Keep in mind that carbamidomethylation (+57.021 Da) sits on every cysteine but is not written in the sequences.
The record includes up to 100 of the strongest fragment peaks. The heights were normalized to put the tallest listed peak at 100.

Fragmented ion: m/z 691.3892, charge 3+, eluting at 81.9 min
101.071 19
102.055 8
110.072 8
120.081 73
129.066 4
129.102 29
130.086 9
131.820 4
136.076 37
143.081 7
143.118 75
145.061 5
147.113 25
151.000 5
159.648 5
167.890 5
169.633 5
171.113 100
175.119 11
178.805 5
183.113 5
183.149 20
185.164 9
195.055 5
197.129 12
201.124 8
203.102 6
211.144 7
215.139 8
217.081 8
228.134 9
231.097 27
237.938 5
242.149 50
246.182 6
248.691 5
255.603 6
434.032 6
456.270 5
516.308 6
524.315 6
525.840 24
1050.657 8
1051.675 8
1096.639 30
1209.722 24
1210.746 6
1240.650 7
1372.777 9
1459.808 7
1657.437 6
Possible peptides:
1. VAAVGSQSYLSSILRFFVK: 0.99
Elemental formula: C97H154N24O26 | Theoretical neutral mass: 2071.1466 Da | Precursor mass error: -0.4 ppm | Bonds covered: 9 of 18 | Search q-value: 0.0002 | Protein: Phosphofurin acidic cluster sorting protein 1 (Pacs1, Q8K212) | Residues the ladder does not order: V1-A2, V4-Q7, S11-F16
Explained peaks: 101.071 immonium Q | 120.081 immonium F | 129.102 y1-H2O | 130.086 y1-NH3 | 136.076 immonium Y | 143.081 internal AA | 143.118 a2 | 145.061 internal GS | 147.113 y1 | 171.113 b2 | 183.113 internal LS-H2O | 197.129 y3^2+ | 201.124 internal LS | 228.134 internal AVG | 242.149 b3 | 246.182 y2 | 1096.639 y9 | 1209.722 y10 | 1372.777 y11 | 1459.808 y12

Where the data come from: The sample under study is from Mus musculus. Conditions of this sample: strain: C57BL/6J; material: hippocampus; time: 7 days after status epilepticus induction. Proteolysis was carried out with trypsin. The instrument in this experiment was Q Exactive.